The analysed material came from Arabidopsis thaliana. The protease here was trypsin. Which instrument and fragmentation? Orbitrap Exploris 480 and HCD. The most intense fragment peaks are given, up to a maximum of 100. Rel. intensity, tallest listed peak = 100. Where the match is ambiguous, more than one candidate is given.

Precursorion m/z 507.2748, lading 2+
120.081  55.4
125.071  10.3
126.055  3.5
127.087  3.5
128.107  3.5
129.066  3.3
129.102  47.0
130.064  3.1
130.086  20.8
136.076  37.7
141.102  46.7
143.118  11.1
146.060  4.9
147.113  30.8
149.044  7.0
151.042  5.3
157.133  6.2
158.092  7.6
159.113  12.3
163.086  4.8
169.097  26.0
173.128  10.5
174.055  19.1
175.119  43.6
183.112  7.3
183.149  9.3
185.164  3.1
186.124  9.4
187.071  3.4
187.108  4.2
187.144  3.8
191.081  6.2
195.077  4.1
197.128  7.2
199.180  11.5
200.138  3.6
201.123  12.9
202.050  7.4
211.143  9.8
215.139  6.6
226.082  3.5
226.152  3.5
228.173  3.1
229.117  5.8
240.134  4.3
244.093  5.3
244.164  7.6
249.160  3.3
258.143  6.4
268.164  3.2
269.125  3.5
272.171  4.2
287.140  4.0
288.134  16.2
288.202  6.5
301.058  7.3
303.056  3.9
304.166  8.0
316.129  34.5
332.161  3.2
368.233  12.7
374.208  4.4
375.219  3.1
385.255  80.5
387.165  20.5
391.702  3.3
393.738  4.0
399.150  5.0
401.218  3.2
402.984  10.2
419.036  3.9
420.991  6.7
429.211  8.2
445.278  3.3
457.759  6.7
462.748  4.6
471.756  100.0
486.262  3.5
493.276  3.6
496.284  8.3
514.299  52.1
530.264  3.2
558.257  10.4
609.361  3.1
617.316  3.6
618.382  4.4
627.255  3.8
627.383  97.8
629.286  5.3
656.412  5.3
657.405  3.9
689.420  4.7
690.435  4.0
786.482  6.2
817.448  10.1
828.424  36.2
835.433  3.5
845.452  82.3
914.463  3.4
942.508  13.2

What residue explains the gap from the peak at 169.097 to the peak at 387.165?
Spacing 218.068 -> tryptophan (W) with dioxidation, residue mass 218.069.

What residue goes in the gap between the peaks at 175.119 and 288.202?
Observed 113.083, residue mass 113.084, matched to leucine or isoleucine (L/I).

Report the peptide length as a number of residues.
It has 8 residues.

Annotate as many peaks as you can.
175.12 -> y1 +R | 288.20 -> y2 +L | 385.26 -> y3 +P | 514.30 -> y4 +E | 627.38 -> y5 +L | 845.45 -> y6 +W(+31.99) | 942.51 -> y7 +P | 471.76 -> y7^2 | 169.10 -> b2 +AP | 387.17 -> b3 +W(+31.99) | 629.29 -> b5 +LE | 158.09 -> y1-NH3 | 368.23 -> y3-NH3 | 496.28 -> y4-H2O | 828.42 -> y6-NH3 | 462.75 -> y7-H2O^2 | 141.10 -> a2 | 183.15 -> int(PL-CO) | 211.14 -> int(PL) | 288.13 -> int(PW(+31.99)-CO) | 304.17 -> int(W(+31.99)L-CO) | 316.13 -> int(PW(+31.99)) | 332.16 -> int(W(+31.99)L) | 429.21 -> int(PW(+31.99)L) | 558.26 -> int(PW(+31.99)LE)

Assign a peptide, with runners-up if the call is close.
APW(+31.99)LEPLR (90%)